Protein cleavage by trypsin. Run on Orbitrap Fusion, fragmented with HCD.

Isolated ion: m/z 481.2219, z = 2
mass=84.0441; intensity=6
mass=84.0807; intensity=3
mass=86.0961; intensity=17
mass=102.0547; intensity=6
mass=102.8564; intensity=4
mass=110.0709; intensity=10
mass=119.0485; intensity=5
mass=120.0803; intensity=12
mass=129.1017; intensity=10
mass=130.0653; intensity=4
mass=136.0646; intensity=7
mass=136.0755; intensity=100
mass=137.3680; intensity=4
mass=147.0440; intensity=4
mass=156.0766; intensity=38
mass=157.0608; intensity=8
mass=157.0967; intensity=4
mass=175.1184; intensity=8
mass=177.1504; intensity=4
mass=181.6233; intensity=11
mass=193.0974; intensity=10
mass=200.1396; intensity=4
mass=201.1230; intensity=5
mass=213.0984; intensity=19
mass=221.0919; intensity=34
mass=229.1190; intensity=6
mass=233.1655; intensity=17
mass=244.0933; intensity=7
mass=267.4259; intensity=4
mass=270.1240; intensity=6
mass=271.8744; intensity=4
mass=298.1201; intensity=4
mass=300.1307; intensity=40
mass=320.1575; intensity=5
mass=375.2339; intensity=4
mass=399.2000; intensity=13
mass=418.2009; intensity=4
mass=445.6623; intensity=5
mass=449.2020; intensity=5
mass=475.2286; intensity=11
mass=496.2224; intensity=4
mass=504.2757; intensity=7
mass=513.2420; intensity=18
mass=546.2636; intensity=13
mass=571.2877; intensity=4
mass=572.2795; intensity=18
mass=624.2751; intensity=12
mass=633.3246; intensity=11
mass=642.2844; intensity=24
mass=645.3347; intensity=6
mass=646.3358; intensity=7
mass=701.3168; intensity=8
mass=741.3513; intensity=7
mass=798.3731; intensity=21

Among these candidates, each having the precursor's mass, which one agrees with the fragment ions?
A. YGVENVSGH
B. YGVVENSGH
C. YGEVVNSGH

A, peptide YGVENVSGH. Totals of matched b and y ions: 11 for A, 8 for B and 8 for C.

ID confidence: 0.99
Fragment ions: 156.0766 (y1); 213.0984 (y2); 300.1307 (y3); 399.2000 (y4); 513.2420 (y5); 642.2844 (y6); 741.3513 (y7); 798.3731 (y8); 221.0919 (b2); 320.1575 (b3); 449.2020 (b4); 624.2751 (y6-18); 193.0974 (a2); 129.1017 (int. GV-28); 157.0967 (int. GV); 201.1230 (int. VE-28); 229.1190 (int. VE); 244.0933 (int. EN); 84.0441 (imm. E-18); 102.0547 (imm. E); 110.0709 (imm. H); 136.0755 (imm. Y)